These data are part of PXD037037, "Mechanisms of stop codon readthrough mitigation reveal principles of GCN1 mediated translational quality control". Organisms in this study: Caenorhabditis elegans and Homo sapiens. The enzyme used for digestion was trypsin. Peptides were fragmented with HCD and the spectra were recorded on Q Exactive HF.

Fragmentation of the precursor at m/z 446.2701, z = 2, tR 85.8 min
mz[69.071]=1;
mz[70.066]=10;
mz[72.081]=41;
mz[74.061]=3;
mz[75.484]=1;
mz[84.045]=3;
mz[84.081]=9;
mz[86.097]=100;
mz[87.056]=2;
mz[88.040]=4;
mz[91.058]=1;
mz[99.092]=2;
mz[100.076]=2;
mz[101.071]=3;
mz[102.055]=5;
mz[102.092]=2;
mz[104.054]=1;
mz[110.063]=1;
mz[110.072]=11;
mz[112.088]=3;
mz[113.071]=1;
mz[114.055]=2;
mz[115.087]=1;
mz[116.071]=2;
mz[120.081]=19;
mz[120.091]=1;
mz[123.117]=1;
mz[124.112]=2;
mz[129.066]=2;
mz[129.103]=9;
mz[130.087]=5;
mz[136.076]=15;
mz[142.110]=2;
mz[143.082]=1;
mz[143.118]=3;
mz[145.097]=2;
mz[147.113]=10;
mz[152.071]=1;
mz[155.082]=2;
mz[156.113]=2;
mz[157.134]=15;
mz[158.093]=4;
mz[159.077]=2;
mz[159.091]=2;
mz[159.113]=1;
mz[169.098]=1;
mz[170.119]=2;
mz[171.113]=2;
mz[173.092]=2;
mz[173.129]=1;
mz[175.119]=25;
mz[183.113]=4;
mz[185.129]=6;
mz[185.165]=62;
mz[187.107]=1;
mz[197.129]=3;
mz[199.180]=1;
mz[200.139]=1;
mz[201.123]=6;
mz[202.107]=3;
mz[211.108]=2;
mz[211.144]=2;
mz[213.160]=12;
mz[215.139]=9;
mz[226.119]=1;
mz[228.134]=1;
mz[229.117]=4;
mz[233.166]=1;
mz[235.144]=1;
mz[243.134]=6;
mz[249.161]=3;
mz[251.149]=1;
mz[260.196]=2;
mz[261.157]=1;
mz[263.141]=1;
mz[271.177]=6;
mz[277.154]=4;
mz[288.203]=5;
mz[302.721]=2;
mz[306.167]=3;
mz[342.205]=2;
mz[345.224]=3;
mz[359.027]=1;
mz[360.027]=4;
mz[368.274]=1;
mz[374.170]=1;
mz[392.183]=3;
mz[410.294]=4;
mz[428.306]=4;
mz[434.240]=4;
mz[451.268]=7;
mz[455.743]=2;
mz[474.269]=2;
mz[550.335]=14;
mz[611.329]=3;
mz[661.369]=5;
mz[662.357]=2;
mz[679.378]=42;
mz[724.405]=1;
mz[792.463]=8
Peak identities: y1 175.119, y2 288.203, y3 451.268, y4 550.335, y5 679.378, y6 792.463, b2 213.160, b3 342.205, y1-NH3 158.093, y2-NH3 271.177, y3-NH3 434.240, y5-H2O 661.369, y5-NH3 662.357, a2 185.165, int(EV-CO) 201.123, int(EV-H2O) 211.108, int(IE-CO) 215.139, int(EV) 229.117, int(VY-CO) 235.144, int(IE) 243.134, int(YL-CO) 249.161, int(VY) 263.141, int(YL) 277.154, int(EVY-H2O) 374.170, int(EVY) 392.183, imm V 72.081, imm E-H2O 84.045, imm L/I 86.097, imm E 102.055, imm R-NH3 112.088, imm Y 136.076
Putative IDs:
- VIEVYLR (99%)
Mods: none | Theoretical neutral mass: 890.5226 Da | Bonds covered: 6 of 6 | Residues whose order the peaks leave open: none